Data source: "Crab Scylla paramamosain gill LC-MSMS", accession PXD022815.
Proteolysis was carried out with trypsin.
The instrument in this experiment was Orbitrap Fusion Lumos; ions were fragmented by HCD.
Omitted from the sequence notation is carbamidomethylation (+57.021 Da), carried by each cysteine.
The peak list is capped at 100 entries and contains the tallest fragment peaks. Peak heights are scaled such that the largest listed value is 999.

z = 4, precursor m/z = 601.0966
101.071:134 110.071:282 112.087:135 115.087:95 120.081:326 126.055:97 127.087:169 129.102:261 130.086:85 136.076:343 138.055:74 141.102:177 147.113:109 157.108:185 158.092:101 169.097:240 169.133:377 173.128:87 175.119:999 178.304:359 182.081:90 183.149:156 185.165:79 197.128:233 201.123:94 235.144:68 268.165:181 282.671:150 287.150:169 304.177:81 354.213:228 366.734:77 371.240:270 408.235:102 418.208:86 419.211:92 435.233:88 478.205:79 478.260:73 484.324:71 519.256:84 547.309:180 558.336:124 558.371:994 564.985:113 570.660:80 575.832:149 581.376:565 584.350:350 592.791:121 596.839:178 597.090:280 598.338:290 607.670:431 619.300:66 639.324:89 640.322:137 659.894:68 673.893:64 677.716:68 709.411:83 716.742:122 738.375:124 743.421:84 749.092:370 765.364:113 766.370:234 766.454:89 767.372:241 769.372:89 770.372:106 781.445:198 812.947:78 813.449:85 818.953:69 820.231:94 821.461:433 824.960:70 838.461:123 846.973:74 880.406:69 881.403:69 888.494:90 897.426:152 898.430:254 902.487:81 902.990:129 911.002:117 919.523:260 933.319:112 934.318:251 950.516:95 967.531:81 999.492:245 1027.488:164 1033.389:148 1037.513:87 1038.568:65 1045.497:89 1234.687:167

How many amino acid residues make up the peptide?
The peptide has 23 residues.

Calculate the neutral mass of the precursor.
2400.357 Da; that is (m/z − 1.00728) times 4.

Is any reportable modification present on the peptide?
Modifications to report: none.

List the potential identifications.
{"RPPGRPVPGPRPVANSGQPLPVR": "99%"}

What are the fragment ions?
101.071 immonium Q
112.087 immonium R-NH3
157.108 y1-H2O
158.092 y1-NH3
175.119 y1
268.165 internal-PVA
282.671 b5 2+
354.213 y3-NH3
371.240 y3
408.235 b4
484.324 y4
547.309 b5-NH3
564.985 b17 3+
575.832 b11-NH3 2+
581.376 y5
584.350 b11 2+
596.839 prec-NH3 4+
597.090 prec-NH3 4+ isotope
607.670 b18 3+
673.893 b13-NH3 2+
677.716 b20 3+
709.411 b14-NH3 2+
716.742 y21 3+
749.092 y22 3+
766.454 y7
812.947 y16-NH3 2+
813.449 y16-NH3 2+ isotope
821.461 y16 2+
838.461 b17-NH3 2+
846.973 b17 2+
902.487 b18-NH3 2+
902.990 b18-NH3 2+ isotope
911.002 b18 2+
919.523 y18 2+
967.531 y9
1038.568 y10
1234.687 y12

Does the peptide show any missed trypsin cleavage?
No site was missed.

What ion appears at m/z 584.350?
You are looking at b11 2+ at m/z 584.350, which corresponds to the first 11 residues (RPPGRPVPGPR), charge 2+.

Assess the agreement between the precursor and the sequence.
The error is -1.7 ppm, given a calculated m/z of 601.0976.